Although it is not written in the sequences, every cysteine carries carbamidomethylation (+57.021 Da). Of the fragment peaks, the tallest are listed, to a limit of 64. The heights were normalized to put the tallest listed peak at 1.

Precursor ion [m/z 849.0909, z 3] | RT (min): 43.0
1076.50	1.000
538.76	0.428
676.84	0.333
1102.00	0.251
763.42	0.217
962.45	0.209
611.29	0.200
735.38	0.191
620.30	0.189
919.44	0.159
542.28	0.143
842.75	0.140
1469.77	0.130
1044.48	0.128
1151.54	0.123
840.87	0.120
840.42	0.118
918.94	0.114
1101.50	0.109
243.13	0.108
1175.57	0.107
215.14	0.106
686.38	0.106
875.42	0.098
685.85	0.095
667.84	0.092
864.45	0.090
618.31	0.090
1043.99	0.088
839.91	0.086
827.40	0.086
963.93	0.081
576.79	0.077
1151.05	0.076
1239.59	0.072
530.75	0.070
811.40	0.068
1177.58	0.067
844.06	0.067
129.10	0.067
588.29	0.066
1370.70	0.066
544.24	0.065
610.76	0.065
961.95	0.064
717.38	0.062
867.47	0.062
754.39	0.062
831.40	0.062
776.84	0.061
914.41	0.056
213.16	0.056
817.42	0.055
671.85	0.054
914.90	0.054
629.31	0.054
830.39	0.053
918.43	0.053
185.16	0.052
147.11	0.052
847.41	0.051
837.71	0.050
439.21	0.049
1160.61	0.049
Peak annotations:
mz,ion
147.11,y1 +K
1076.50,y10
538.76,y10(2+)
1175.57,y11 +V
588.29,y11(2+)
839.91,y16(2+)
544.24,b5
754.39,b7 +PI
867.47,b8 +L
542.28,b10(2+) +DT
629.31,b12(2+) +SS
1370.70,b13 +L
685.85,b13(2+)
1469.77,b14 +V
735.38,b14(2+)
129.10,y1-H2O
831.40,y16-NH3(2+)
1151.05,y22-NH3(2+)
576.79,b11-H2O(2+)
1239.59,b12-H2O
620.30,b12-H2O(2+)
676.84,b13-H2O(2+)
185.16,internal-LV-CO
213.16,internal-LV
Top candidate: ARNSDPILDTSSLVPGCSSVDNIK
Match confidence: fairly high
Alternative assignments: none
PTMs: only the fixed ones | Precursor error: +0.7 ppm | Measured neutral mass: 2544.251 Da

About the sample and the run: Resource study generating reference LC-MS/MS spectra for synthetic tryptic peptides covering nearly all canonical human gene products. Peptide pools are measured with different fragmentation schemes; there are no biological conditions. Conditions of this sample: run type: standard. Fragmentation: HCD. These are synthetic peptides, not a digest.